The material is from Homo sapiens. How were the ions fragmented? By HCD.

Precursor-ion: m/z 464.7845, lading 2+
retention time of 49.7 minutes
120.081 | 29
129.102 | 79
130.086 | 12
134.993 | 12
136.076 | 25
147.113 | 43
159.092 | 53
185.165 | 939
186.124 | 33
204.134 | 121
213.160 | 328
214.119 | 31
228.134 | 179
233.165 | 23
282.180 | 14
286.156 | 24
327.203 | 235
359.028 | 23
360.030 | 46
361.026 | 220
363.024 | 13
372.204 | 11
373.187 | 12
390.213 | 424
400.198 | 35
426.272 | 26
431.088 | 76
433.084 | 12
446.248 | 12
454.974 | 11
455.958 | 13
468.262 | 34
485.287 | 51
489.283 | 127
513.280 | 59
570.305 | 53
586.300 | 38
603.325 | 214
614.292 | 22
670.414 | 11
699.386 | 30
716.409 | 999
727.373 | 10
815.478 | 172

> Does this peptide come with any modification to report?
None.

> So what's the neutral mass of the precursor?
927.554 Da [(m/z − 1.00728) × 2].

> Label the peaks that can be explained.
  147.113 y1 +K
  204.134 y2 +G
  390.213 y3 +W
  489.283 y4 +V
  603.325 y5 +N
  716.409 y6 +L
  815.478 y7 +V
  213.160 b2 +LV
  129.102 y1-18
  130.086 y1-17
  186.124 y2-18
  372.204 y3-18
  373.187 y3-17
  586.300 y5-17
  699.386 y6-17
  185.165 a2
  214.119 internal NV
  228.134 internal LN
  286.156 internal VW
  327.203 internal VLN
  400.198 internal NVW
  426.272 internal VLNV
  513.280 internal LNVW
  159.092 imm W

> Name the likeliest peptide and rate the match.
LVLNVWGK (very strong)

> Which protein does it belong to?
Myoglobin (MB, P02144), residues 10 to 17.